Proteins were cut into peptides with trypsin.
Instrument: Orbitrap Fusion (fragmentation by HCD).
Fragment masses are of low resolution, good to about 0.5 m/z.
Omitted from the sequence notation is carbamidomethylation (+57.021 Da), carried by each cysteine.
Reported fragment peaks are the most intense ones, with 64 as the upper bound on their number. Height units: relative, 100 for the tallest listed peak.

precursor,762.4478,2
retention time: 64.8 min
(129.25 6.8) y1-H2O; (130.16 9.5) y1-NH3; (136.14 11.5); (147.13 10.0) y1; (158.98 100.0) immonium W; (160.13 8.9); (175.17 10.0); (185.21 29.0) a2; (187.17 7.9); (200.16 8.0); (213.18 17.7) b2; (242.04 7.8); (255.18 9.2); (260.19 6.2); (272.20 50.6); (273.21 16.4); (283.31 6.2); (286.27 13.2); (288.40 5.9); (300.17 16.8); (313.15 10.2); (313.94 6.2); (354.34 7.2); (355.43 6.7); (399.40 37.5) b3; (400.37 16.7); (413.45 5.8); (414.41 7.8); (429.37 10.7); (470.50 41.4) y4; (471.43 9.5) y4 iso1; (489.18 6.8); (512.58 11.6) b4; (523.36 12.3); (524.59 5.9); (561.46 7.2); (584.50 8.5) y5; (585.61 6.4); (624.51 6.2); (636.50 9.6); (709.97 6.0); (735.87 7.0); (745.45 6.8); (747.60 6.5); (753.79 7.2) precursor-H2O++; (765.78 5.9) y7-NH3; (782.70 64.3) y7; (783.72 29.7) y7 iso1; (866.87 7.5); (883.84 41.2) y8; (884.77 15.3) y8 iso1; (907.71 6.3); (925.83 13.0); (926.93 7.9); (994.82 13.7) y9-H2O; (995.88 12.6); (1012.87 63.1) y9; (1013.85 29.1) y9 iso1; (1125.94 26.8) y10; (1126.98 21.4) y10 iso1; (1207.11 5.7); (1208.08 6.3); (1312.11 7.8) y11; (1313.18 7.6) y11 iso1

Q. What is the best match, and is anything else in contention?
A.
1) LVWIETPTNPILK (firm, 99%)

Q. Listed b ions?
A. b2, b3 and b4.

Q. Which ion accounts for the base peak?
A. The signal at m/z 158.98 is annotated immonium W: the immonium ion of tryptophan.